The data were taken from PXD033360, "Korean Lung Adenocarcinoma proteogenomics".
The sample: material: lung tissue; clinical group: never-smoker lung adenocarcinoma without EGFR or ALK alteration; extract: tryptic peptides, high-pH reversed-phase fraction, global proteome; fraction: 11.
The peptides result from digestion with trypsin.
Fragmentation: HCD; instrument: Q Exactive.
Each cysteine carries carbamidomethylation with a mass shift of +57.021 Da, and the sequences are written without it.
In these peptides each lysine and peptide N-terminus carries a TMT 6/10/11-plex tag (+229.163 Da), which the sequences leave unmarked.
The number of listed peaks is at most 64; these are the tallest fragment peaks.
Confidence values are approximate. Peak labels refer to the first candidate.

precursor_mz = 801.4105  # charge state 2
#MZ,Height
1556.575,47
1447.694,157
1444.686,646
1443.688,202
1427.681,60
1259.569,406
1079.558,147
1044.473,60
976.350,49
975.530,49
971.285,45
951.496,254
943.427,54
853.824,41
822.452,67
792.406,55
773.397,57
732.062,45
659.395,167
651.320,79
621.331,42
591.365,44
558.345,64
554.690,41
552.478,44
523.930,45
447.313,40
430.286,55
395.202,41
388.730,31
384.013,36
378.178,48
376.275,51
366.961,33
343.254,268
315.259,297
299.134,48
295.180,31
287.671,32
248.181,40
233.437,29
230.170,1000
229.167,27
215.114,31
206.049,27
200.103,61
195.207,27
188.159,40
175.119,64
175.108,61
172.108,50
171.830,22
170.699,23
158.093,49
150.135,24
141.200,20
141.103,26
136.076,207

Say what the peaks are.
y1	175.119
y3	395.202
y5	651.320
y7	943.427
y8	1044.473
y10	1259.569
b1	343.254
b2	430.286
b3	558.345
b4	659.395
b5	822.452
b6	951.496
b7	1079.558
y1-17	158.093
y2-17	215.114
y3-17	378.178
a1	315.259
precursor-18(2+)	792.406
immonium Y	136.076
whole tag	230.170

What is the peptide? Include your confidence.
* ISQTYQ(+0.98)QQYGR (prob. 99%)

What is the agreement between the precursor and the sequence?
Computed m/z 801.4097, giving +1.0 ppm error.